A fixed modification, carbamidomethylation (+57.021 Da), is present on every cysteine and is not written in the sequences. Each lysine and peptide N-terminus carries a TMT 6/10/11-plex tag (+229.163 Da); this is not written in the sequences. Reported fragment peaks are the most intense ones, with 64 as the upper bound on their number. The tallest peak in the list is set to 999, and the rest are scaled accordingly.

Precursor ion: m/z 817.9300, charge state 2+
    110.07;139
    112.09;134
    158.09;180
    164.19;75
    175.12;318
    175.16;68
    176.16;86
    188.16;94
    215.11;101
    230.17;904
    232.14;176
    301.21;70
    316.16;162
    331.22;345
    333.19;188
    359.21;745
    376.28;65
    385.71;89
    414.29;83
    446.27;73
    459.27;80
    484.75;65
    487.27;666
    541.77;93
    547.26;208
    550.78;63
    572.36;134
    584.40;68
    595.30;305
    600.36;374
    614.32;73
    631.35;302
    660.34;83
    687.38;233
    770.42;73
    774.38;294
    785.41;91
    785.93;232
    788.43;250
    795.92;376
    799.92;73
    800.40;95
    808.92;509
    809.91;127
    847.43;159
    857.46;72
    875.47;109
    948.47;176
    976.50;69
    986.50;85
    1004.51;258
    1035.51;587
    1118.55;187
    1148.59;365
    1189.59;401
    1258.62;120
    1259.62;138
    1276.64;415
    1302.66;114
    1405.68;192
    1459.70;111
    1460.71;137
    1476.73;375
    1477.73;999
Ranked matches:
- EQLSTSENALTGR (prob. 99%)
Matched intensity: 66% | Bond coverage: 12 of 12 | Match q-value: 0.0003 | Precursor neutral mass: 1633.845 Da | Order taken from the database: none
Peaks accounted for:
imm(R-NH3): 112.09
y1-NH3: 158.09
y1: 175.12
y2-NH3: 215.11
intact tag: 230.17
y2: 232.14
y3-NH3: 316.16
a1: 331.22
y3: 333.19
b1: 359.21
y4: 446.27
a2: 459.27
b2: 487.27
a3: 572.36
b3: 600.36
y6-NH3: 614.32
y6: 631.35
b4: 687.38
b5-H2O: 770.42
b5: 788.43
precursor-H2O++: 808.92
y8: 847.43
b6-H2O: 857.46
b6: 875.47
y9: 948.47
b7-H2O: 986.50
b7: 1004.51
y10: 1035.51
b8: 1118.55
y11: 1148.59
b9: 1189.59
y12-H2O: 1258.62
y12-NH3: 1259.62
y12: 1276.64
b10: 1302.66

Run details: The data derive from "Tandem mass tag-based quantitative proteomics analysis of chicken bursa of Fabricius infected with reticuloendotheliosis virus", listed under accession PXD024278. Origin (species): Gallus gallus. Sample conditions: strain: specific-pathogen-free chicken; material: bursa of Fabricius; fraction: 5. Protein digestion was performed with trypsin. The mass spectrometer used was Q Exactive Plus, with HCD as the fragmentation method.